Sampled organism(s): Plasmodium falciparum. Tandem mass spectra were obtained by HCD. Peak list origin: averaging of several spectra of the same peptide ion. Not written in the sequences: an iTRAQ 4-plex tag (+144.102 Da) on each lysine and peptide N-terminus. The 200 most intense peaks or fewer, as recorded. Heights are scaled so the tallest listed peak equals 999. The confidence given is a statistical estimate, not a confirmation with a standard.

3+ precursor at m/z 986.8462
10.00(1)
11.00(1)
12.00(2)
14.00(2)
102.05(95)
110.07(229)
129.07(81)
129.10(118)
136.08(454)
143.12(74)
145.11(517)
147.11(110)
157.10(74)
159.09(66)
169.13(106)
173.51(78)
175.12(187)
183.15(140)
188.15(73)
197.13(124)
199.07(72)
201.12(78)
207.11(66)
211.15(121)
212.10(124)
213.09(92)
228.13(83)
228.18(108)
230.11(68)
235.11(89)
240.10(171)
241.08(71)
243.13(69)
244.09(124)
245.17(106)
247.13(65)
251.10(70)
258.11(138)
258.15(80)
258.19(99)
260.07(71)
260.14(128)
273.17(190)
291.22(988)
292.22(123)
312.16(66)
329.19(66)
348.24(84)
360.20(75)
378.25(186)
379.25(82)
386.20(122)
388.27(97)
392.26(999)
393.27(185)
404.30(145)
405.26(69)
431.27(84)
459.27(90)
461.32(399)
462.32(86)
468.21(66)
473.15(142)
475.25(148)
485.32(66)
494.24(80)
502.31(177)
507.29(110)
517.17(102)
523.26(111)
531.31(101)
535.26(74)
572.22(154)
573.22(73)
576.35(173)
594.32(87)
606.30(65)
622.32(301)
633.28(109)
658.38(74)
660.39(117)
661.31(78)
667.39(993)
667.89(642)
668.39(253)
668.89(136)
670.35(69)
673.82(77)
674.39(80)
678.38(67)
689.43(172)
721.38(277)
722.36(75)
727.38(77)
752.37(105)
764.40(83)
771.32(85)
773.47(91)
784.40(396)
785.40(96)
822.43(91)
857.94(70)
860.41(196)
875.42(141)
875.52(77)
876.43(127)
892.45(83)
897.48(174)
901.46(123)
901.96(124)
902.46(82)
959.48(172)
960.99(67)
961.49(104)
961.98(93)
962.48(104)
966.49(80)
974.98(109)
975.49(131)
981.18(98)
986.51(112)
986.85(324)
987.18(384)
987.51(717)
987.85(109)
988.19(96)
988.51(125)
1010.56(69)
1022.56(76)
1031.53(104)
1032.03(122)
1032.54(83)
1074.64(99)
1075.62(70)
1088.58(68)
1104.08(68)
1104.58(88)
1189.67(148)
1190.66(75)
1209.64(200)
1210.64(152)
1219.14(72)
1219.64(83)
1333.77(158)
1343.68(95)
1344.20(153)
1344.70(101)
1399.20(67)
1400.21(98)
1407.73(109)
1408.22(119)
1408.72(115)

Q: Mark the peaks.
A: y1 +K (291.22), y2 +T (392.26), y3 +D (507.29), y4 +Y (670.35), y5 +G (727.38), y6 +G (784.40), y7 +I (897.48), y8 +L (1010.56), y18^2 (1022.56), y19^2 +Y (1104.08), b1 +Q (273.17), b2 +S (360.20), b3 +Y (523.26), b5 +TQ (752.37), b14^2 (857.94), b15^2 +S (901.46), b16^2 +F (974.98), b17^2 +L (1031.53), y14-17^2 (822.43), y21-18^2 (1209.64), b4-18 (606.30), b15-18^2 (892.45), a1 (245.17), precursor-17^3 (981.18), precursor^3 (986.85), internal GGL (228.13), immonium Y (136.08), intact tag (145.11), y1 13C (292.22), y2 13C (393.27), y6 13C (785.40), b15^2 13C (901.96), b15^2 13C2 (902.46), b16^2 13C (975.49), precursor^3 13C (987.18), precursor^3 13C2 (987.51), precursor^3 13C3 (987.85), b17^2 13C (1032.03), b17^2 13C2 (1032.54), y19^2 13C (1104.58)

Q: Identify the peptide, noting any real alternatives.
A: QSYTQYGGLRPYGVSFLIGGYDTK (prob. 0.99)

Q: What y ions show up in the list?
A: y1, y2, y3, y4, y5, y6, y7, y8, y18 and y19.

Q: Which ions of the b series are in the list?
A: b1, b2, b3, b5, b14, b15, b16 and b17.